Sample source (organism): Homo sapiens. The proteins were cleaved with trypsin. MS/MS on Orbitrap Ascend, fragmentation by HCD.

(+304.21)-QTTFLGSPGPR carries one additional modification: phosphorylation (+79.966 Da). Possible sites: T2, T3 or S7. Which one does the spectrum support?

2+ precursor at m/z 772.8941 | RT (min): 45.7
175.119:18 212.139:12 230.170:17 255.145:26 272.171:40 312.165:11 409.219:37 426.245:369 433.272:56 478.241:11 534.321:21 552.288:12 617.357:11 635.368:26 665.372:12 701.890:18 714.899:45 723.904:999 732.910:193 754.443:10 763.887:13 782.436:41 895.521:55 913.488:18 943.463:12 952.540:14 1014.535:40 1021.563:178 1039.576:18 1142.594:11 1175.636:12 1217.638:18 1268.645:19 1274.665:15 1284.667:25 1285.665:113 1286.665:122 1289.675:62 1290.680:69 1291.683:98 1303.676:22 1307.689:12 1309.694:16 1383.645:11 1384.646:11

Modification at S7 explains b3 at 635.368, b4 at 782.436 and b5 at 895.521; modification at T3 does not. Supporting ion data: b3 at 635.368, b4 at 782.436 and b5 at 895.521. Fit: S7, not T2. Position of the modification: S7. Written out: (+304.21)-QTTFLGS(+79.97)PGPR.

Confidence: very strong, 99%
Ions assigned: 175.119 is y1, 255.145 is y2-NH3, 272.171 is y2, 312.165 is y3-NH3, 409.219 is y4-NH3, 426.245 is y4, 433.272 is b1, 534.321 is b2, 552.288 is y6-H3PO4, 617.357 is b3-H2O, 635.368 is b3, 665.372 is y7-H3PO4, 723.904 is prec-H3PO4++, 754.443 is a4, 763.887 is prec-H2O++, 782.436 is b4, 895.521 is b5, 913.488 is y9-H3PO4, 952.540 is b6, 1014.535 is y10-H3PO4, 1021.563 is b7-H3PO4, 1175.636 is b9-H3PO4